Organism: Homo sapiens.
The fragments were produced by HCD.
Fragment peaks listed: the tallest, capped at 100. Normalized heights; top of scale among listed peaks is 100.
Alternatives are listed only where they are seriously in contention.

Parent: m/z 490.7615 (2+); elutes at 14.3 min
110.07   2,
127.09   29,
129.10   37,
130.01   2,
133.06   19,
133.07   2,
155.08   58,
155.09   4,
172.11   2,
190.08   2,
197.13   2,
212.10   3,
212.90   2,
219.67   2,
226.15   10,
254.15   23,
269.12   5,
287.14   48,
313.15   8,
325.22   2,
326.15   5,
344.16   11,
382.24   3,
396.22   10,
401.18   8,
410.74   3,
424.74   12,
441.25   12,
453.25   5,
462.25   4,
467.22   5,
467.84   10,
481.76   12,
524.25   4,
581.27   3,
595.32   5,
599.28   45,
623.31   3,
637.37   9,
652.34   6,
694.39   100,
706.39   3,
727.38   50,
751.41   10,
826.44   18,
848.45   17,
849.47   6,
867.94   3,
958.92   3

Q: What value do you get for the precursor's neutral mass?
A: 979.508 Da, obtained as 2 × (m/z − 1.00728).

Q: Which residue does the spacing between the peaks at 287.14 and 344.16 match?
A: The gap comes to 57.02. The residue that fits is glycine (G), residue mass 57.02.

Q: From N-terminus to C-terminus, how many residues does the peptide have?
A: Number of residues: 12.

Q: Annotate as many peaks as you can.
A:
133.06  y2
190.08  y3
287.14  y4
344.16  y5
401.18  y6
599.28  y8
727.38  y9
826.44  y10
462.25  y11^2
155.08  b2
254.15  b3
382.24  b4
637.37  b7
694.39  b8
396.22  b9^2
424.74  b10^2
453.25  b11^2
269.12  y4-H2O
581.27  y8-H2O
127.09  a2
226.15  a3
481.76  precursor-H2O^2
197.13  int. PV
212.10  int. GGP
313.15  int. PTGG
325.22  int. PVK
467.22  int. PTGGPG

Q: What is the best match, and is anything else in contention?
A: GPVKPTGGPGGG
ID confidence: 99%

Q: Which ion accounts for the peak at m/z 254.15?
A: That peak, m/z 254.15, is b3: the first 3 residues (GPV), charge 1+.

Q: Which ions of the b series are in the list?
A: b2, b3, b4, b7, b8, b9, b10 and b11.

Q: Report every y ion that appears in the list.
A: y2, y3, y4, y5, y6, y8, y9, y10 and y11.